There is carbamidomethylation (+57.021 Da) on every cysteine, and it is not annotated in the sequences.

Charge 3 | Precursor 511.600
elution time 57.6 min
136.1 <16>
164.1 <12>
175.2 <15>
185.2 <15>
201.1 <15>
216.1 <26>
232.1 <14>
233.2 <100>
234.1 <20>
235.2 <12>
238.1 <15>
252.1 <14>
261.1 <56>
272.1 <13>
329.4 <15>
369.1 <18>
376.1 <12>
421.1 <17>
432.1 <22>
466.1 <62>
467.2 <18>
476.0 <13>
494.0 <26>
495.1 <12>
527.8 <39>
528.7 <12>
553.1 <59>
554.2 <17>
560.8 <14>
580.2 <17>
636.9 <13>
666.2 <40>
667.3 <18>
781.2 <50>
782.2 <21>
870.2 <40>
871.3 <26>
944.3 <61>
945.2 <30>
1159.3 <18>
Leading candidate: LFLSQYDISPHGR, 99%
Formula: C70H105N19O20
Cleavages seen: 9 of 12
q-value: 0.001
Residues whose order the peaks leave open: L1-F2, S4-Q5, G12-R13
Assigned peaks: 232.1: y2; 369.1: y3; 185.2: y3(2+); 466.1: y4; 553.1: y5; 666.2: y6; 781.2: y7; 944.3: y8; 580.2: y10(2+); 636.9: y11(2+); 527.8: y9-18(2+); 261.1: b2 or y7(3+); 136.1: Imm-Y; 467.2: y4 M+1; 554.2: y5 M+1; 667.3: y6 M+1; 782.2: y7 M+1; 945.2: y8 M+1

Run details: The sample was taken from Plasmodium berghei ANKA. The sample: strain: ANKA; material: purified gametocytes; extract: co-immunoprecipitation, on-bead trypsin digest. The digestion used trypsin. Spectra were acquired on Orbitrap Fusion Lumos. MS2 resolution: low (0.5 m/z tolerance).